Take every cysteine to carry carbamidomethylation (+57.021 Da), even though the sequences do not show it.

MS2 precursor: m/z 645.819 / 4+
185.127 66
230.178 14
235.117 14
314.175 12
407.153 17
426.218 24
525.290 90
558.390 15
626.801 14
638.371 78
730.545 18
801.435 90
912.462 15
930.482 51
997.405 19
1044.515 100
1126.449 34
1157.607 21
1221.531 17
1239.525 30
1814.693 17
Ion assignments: 426.22 = y3 +NHR, 525.29 = y4 +V, 638.37 = y5 +I, 801.44 = y6 +Y, 930.48 = y7 +E, 1044.52 = y8 +N, 1157.61 = y9 +L, 185.13 = b2 +AL, 314.18 = b3 +E, 912.46 = y7-18, 235.12 = int PH, 407.15 = int NEY
Best match: ALETNPHDTMAELLNEYIVNHR (fairly high, 90%)
PTMs: none
Chemical formula: C111H174N32O37S
Monoisotopic mass: 2579.2438 Da
Bond coverage: 9 of 21
Protein match: Peptidase M16 inactive domain-containing protein (TGGT1_214490, S7W5N7)
Protein positions: 525-546
Protein's organism: Toxoplasma gondii
Measured neutral mass: 2579.247 Da

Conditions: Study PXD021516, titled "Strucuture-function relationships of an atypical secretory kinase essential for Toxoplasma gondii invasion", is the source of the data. The material is from Toxoplasma gondii GT1. Proteins were cut into peptides with trypsin. The mass spectrometer used for acquisition was Q Exactive Plus.